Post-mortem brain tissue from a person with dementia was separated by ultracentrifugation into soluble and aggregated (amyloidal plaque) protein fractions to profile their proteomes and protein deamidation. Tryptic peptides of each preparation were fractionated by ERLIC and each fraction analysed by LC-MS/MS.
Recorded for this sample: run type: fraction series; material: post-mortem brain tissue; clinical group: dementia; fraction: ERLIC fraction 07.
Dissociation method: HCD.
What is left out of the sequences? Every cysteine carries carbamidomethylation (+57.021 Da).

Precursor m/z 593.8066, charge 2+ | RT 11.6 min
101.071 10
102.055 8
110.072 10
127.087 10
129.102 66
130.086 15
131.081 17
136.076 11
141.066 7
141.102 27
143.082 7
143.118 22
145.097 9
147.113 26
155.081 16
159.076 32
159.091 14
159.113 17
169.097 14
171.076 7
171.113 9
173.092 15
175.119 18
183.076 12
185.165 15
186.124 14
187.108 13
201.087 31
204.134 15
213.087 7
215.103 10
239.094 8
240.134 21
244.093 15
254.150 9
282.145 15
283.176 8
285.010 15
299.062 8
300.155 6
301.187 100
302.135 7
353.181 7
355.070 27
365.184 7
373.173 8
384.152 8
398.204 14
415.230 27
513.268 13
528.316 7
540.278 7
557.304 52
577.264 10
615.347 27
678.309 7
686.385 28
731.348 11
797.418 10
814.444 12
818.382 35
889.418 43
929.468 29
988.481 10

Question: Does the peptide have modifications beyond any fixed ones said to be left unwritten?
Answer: Nope.

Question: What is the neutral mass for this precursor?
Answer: A neutral mass of 1185.599 Da follows from (m/z − 1.00728) × 2.

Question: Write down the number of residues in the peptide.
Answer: Residue count: 12.

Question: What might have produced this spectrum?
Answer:
  ASVDQASINPGK: high

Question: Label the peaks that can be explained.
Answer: 147.113 is y(1), 204.134 is y(2), 301.187 is y(3), 415.230 is y(4), 528.316 is y(5), 615.347 is y(6), 686.385 is y(7), 814.444 is y(8), 929.468 is y(9), 159.076 is b(2), 373.173 is b(4), 129.102 is y(1)-H2O, 130.086 is y(1)-NH3, 186.124 is y(2)-H2O, 187.108 is y(2)-NH3, 283.176 is y(3)-H2O, 398.204 is y(4)-NH3, 797.418 is y(8)-NH3, 141.066 is b(2)-H2O, 240.134 is b(3)-H2O, 131.081 is a(2), 302.135 is SVD internal, 101.071 is imm(Q)